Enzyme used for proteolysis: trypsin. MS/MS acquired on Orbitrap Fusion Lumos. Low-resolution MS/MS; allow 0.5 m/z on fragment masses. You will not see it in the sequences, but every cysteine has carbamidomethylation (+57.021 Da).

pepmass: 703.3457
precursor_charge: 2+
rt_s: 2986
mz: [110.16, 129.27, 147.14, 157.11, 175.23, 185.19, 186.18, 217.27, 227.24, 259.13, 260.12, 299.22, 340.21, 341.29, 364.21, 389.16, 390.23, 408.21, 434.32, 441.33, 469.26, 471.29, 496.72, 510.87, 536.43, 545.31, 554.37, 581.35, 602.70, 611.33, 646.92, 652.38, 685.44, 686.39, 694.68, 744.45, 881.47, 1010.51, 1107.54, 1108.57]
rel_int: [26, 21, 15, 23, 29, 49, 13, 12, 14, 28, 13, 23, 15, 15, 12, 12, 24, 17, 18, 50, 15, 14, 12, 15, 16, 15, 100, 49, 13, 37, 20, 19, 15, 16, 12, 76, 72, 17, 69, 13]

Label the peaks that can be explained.
175.23: y1 +R; 434.32: y4 +SAT; 581.35: y5 +F; 744.45: y6 +Y; 881.47: y7 +H; 441.33: y7 2+; 1010.51: y8 +E; 1107.54: y9 +P; 554.37: y9 2+; 611.33: y10 2+ +N; 646.92: y11 2+ +A; 185.19: b2 +IA; 299.22: b3 +N; 259.13: y2-NH3; 545.31: y9-H2O 2+; 157.11: y1-H2O or a2; 694.68: precursor-H2O 2+; 110.16: imm. H; 1108.57: y9 iso1

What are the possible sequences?
IANPEHYFSATR
ID confidence: 99%